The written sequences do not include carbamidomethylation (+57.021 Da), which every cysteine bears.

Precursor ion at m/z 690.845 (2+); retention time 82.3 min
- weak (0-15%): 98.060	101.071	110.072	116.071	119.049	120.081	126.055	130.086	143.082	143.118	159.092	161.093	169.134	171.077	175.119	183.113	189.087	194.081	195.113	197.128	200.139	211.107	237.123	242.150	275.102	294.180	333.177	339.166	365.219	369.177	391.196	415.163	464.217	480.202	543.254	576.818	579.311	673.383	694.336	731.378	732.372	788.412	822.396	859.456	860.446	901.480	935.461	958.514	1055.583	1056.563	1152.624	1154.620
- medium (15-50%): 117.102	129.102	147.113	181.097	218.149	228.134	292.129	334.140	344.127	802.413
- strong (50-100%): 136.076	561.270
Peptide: STYQVAGLPMDAK [firm, 99%]
Molecular formula: C60H97N15O20S
Theoretical neutral mass: 1379.6755 Da
Bond coverage: 9 of 12
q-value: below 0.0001
Source protein: Uncharacterized protein (LOC100785544, I1KY80)
Position in protein: 166-178
Precursor neutral mass: 1379.675 Da
Residues the ladder does not order: S1-T2, Y3-Q4, G7-L8
Ions assigned:
Q immonium: 101.07
y1-H2O: 129.10
y1-NH3: 130.09
Y immonium: 136.08
y1: 147.11
a2: 161.09
b2-H2O: 171.08
b2: 189.09
y2-H2O: 200.14
y2: 218.15
int AGL: 242.15
int YQ: 292.13
y3: 333.18
b3-H2O: 334.14
int PMD: 344.13
int YQV: 391.20
int PMDA: 415.16
y4: 464.22
y5-H2O: 543.25
y5: 561.27
y7: 731.38
y8: 802.41
y9: 901.48
Looks chimeric with: VQPPVADVDQLAK/2 at m/z 690.38, with b2 228.13, y6 673.38, y7 788.41, y8 859.46, y9 958.51, y11 1152.62

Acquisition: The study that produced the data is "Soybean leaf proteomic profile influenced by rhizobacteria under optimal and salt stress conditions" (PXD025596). The sample derives from Glycine max. Protein digestion was performed with trypsin. Tandem mass spectra were obtained on Q Exactive HF.